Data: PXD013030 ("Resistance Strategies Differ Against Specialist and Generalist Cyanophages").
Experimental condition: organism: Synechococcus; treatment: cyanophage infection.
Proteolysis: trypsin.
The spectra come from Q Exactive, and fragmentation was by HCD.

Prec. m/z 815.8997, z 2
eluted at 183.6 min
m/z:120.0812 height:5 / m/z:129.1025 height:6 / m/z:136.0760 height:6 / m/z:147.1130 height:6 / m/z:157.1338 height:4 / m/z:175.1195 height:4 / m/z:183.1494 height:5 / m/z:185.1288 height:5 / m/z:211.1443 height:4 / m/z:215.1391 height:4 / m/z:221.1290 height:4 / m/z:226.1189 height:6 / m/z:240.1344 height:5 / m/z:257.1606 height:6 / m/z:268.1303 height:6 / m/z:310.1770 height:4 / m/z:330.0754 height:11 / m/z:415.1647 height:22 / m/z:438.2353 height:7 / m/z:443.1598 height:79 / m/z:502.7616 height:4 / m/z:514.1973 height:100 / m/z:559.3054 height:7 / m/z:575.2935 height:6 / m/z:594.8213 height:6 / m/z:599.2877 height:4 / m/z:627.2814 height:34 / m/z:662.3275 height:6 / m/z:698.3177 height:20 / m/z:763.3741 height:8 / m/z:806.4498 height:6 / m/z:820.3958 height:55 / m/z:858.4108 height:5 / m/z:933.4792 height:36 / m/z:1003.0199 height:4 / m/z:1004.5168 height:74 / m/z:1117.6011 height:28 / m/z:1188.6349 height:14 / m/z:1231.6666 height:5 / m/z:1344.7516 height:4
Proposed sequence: C[+39.9949]DALAIAIGTSHGAYK, 0.70
Explained peaks:
- y1-H2O, 129.10
- immonium Y, 136.08
- y1, 147.11
- AL-CO internal, 157.13
- AL internal, 185.13
- y2, 310.18
- b3, 330.08
- a4, 415.16
- y4, 438.24
- b4, 443.16
- y10²⁺, 502.76
- b5, 514.20
- y11²⁺, 559.31
- y5, 575.29
- y12²⁺, 594.82
- a6, 599.29
- b6, 627.28
- y6, 662.33
- b7, 698.32
- y7, 763.37
- y8, 820.40
- y9, 933.48
- y10, 1004.52
- y11, 1117.60
- y12, 1188.63